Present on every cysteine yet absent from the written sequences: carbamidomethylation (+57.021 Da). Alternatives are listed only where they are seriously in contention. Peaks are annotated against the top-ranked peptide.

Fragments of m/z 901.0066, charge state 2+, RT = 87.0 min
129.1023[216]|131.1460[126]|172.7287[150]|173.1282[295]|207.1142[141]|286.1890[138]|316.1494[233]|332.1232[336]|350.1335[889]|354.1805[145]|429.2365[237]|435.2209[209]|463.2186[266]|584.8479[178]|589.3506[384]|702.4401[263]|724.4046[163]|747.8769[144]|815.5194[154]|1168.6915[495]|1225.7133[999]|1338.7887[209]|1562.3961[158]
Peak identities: {"y5": 589.3506, "y6": 702.4401, "y7": 815.5194, "y10": 1168.6915, "y10++": 584.8479, "y11": 1225.7133, "y12": 1338.7887, "b3": 350.1335, "b4": 463.2186, "y1-H2O": 129.1023, "b3-H2O": 332.1232, "a2": 207.1142, "a4": 435.2209, "int SDL": 316.1494, "int SDLL": 429.2365}
Possible peptides:
- FSDLLGPQQLISLLEK (prob. 90%)
Monoisotopic mass: 1800.0033 Da; Precursor mass error: -2.6 ppm; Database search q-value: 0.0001; Precursor neutral mass: 1799.999 Da; Order not fixed by the main ion series: F1-D3, P7-Q9, S12-K16

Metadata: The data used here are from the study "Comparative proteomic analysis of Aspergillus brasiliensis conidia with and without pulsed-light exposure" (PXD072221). Organism(s): Aspergillus brasiliensis CBS 101740. Sample details: strain: CBS 101740; material: conidia; treatment: pulsed light; dose: 1.24 J/cm2. Peptides were produced with trypsin as the protease. Data acquired on Q Exactive HF.